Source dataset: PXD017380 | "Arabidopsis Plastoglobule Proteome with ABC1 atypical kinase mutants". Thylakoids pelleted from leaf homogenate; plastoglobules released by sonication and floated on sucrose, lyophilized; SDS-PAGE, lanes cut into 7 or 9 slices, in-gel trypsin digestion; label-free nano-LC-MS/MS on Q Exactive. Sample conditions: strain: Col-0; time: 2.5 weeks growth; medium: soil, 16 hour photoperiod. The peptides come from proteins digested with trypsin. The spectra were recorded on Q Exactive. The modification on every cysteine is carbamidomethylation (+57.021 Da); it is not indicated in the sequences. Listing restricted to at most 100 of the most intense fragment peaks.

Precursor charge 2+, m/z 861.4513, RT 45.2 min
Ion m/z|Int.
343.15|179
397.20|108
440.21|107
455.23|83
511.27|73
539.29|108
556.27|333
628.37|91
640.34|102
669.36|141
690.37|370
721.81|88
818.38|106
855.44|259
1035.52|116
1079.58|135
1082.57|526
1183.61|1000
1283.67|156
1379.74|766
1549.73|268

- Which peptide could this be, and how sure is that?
    GGLDPVTGGLWLTDIAH (0.99)

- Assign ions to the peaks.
  440.21	b5
455.23	y4
539.29	b6
556.27	y5
640.34	b7
669.36	y6
690.37	y13^2
855.44	y7
1035.52	b11-H2O
1082.57	y10
1183.61	y11
1379.74	y13

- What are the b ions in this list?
  b5, b6 and b7.

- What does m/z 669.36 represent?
  m/z 669.36 represents y6, namely the last 6 residues (LTDIAH), charge 1+.

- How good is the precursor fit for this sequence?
  m/z (calc) = 861.4465; error = +5.6 ppm.